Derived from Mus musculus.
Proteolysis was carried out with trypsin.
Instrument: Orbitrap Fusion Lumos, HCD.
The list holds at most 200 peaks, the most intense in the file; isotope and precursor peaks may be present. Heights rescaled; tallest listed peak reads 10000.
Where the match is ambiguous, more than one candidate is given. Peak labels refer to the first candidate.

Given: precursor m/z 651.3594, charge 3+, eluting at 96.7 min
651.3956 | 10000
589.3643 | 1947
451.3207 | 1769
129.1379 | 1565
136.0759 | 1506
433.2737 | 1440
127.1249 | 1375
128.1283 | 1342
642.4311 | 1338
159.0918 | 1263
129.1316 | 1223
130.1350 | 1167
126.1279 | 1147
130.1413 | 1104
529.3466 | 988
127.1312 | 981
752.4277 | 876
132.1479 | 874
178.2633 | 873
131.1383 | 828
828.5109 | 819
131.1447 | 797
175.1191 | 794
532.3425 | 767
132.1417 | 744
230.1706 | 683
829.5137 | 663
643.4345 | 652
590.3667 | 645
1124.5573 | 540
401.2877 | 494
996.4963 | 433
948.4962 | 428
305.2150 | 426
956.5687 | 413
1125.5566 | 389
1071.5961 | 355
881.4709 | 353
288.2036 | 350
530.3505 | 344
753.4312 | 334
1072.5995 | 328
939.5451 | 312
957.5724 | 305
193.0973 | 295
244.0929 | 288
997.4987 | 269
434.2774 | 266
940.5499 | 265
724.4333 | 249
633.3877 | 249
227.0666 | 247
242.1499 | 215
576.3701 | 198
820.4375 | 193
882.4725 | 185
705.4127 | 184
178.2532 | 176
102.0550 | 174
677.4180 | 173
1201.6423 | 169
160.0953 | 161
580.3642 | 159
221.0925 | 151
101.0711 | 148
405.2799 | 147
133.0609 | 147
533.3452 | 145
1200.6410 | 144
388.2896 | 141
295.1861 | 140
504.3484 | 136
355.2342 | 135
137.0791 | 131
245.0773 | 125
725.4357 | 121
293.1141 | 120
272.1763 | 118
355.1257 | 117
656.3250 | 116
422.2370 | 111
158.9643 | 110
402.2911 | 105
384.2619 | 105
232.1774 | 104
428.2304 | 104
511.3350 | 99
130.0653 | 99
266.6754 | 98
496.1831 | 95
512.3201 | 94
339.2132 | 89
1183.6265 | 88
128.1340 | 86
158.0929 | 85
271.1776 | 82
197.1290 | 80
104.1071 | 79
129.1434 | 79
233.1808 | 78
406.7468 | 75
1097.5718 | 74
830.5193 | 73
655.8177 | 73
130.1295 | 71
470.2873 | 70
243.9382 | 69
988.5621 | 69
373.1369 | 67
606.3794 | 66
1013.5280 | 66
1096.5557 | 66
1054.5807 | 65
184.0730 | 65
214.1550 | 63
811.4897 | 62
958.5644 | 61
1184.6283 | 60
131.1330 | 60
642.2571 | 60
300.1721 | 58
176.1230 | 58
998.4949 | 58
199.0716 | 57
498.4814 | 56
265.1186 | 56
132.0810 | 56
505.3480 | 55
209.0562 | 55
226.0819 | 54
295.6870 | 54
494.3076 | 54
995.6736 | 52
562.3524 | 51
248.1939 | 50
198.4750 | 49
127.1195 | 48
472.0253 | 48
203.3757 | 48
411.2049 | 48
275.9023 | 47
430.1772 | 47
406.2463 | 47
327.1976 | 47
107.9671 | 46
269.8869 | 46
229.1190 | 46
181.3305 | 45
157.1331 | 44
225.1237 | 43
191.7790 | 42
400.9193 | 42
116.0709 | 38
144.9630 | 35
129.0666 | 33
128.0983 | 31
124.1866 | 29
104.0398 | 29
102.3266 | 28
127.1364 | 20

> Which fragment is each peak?
y1 +R 175.12; y2 +L 288.20; y3 +L 401.29; y4 +Q 529.35; y5 +L 642.43; y6 +W 828.51; y7 +Q 956.57; y8 +D 1071.60; y9 +E 1200.64; b1 +[TMTpro]-Q 433.27; b2 +V 532.34; b3 +G 589.36; b4 +Y 752.43; b5 +E 881.47; b6 +D 996.50; b7 +Q 1124.56; y1-NH3 158.09; y2-NH3 271.18; y3-NH3 384.26; y4-H2O 511.34; y4-NH3 512.32; y6-NH3 811.49; y6-NH3^2 406.25; y7-NH3 939.55; a1 405.28; a2 504.35; a4 724.43; a7 1096.56; internal-GY-CO 193.10; internal-LQ-CO 214.16; internal-GY 221.09; internal-ED-H2O 227.07; internal-LQ 242.15; internal-DQ 244.09; internal-ED 245.08; internal-YE-CO 265.12; internal-WL-CO 272.18; internal-YE 293.11; internal-WL 300.17; internal-EDQ-H2O 355.13; internal-LQL 355.23; internal-EDQ 373.14; internal-QWL 428.23; imm. Q 101.07; imm. E 102.06; imm. Y 136.08; imm. W 159.09; whole tag 305.22; reporter ion 126.13; reporter ion 127.12; reporter ion 127.12; reporter ion 127.13; reporter ion 127.14; reporter ion 128.13; reporter ion 128.13; reporter ion 129.13; reporter ion 129.14; reporter ion 129.14; reporter ion 130.13; reporter ion 130.14; reporter ion 130.14; reporter ion 131.13; reporter ion 131.14; reporter ion 131.14; reporter ion 132.14; reporter ion 132.15; imm. Y isotope 137.08; imm. W isotope 160.10; y1 isotope 176.12; y3 isotope 402.29; b1 isotope 434.28; a2 isotope 505.35; y4 isotope 530.35; b2 isotope 533.35; b3 isotope 590.37; y5 isotope 643.43; a4 isotope 725.44; b4 isotope 753.43; y6 isotope 829.51; y6 2nd isotope 830.52; b5 isotope 882.47; y7-NH3 isotope 940.55; y7 isotope 957.57; b6 isotope 997.50; b6 2nd isotope 998.49; y8 isotope 1072.60; b7 isotope 1125.56; y9 isotope 1201.64

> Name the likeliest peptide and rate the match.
{"[TMTpro]-QVGYEDQWLQLLR": 0.99}

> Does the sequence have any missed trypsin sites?
No site was missed.

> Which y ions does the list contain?
y1, y2, y3, y4, y5, y6, y7, y8 and y9.

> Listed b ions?
b1, b2, b3, b4, b5, b6 and b7.

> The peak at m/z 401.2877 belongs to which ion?
Ion y3 is the peak at m/z 401.2877: the last 3 residues (LLR), charge 1+.